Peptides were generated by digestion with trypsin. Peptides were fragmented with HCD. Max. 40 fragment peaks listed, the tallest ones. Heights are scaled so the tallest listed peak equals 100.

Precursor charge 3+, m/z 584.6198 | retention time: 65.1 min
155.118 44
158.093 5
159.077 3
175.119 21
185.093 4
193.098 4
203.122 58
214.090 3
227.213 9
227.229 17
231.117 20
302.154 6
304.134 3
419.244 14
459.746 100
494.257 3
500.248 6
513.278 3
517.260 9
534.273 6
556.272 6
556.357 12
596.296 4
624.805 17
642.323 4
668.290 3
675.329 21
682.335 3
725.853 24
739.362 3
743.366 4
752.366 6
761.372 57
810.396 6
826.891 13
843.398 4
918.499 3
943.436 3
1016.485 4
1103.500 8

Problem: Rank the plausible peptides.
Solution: {"VMATTGGTN(+0.98)LRDDIMR": "99%"}

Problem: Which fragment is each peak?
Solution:
175.12 y1 +R
419.24 y3 +IM
534.27 y4 +D
459.75 y7(2+) +LRD
517.26 y8(2+) +N(+0.98)
596.30 y10(2+) +GT
624.81 y11(2+) +G
675.33 y12(2+) +T
725.85 y13(2+) +T
761.37 y14(2+) +A
826.89 y15(2+) +M
231.12 b2 +VM
302.15 b3 +A
158.09 y1-17
1016.49 y8-17
752.37 y14-18(2+)
203.12 a2
159.08 TG internal
304.13 MAT internal
500.25 N(+0.98)LRD internal

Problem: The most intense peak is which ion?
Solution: Peak m/z 459.746 -> y7(2+): the last 7 residues (LRDDIMR), charge 2+.

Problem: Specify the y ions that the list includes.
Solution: y1, y3, y4, y7, y8, y10, y11, y12, y13, y14 and y15.